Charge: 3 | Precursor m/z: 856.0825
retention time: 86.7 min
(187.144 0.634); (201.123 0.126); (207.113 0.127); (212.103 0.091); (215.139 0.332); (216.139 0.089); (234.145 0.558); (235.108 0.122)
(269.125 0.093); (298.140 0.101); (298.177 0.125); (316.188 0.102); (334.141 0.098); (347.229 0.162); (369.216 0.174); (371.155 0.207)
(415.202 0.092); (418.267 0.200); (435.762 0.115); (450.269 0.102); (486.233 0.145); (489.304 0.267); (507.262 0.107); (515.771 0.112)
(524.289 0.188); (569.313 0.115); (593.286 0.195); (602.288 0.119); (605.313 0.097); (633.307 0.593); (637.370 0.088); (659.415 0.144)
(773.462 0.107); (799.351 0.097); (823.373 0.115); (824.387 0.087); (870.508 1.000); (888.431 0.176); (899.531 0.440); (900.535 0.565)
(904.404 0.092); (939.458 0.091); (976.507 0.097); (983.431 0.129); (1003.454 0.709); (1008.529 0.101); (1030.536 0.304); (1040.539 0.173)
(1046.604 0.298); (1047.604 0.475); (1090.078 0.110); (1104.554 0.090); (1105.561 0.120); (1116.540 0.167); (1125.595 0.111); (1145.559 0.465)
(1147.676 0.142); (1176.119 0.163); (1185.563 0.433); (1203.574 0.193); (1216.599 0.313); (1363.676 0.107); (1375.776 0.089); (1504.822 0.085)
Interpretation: FPGM[Oxidation]LAPSADLSFADC[Carbamidomethyl]PNGLAAISK
Probability correct: 99%
Monoisotopic mass: 2565.2243 Da
Precursor error: +0.5 ppm
Share of listed intensity explained: 55%
Bond coverage: 14 of 24
Protein: Light harvesting complex protein (LHCP24, D7FIR0)
Measured neutral mass: 2565.226 Da
Stretches of unproven order: F1-A6, P7-A9, P17-N18, G19-L20, S24-K25
Assigned peaks: 201.123 y(4)-NH3++, 207.113 int. SF-CO, 212.103 int. PN, 234.145 y(2), 235.108 int. SF, 269.125 int. PNG, 334.141 int. FAD, 347.229 y(3), 369.216 int. LAPS, 371.155 int. PSAD, 415.202 int. PGM[Oxidation]L, 418.267 y(4), 489.304 y(5), 507.262 y(10)-NH3++, 515.771 y(10)++, 569.313 b(6)-CH4SO, 605.313 a(6), 633.307 b(6), 659.415 y(7), 870.508 y(9), 888.431 b(9), 939.458 b(10)-CH4SO, 1003.454 b(10), 1030.536 y(10), 1116.540 b(11), 1145.559 y(11), 1185.563 b(12)-H2O, 1203.574 b(12), 1216.599 y(12), 1363.676 y(13)

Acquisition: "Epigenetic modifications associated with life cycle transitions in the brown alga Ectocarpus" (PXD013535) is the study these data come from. The sample under study is from Ectocarpus siliculosus. The sample: strain: Ec32; material: histones from isolated nuclei; extract: acid-extracted histones, SDS-PAGE gel band, protease digest. Proteins were subjected to digestion with trypsin. The measurements used Q Exactive HF-X as the mass spectrometer and HCD for fragmentation.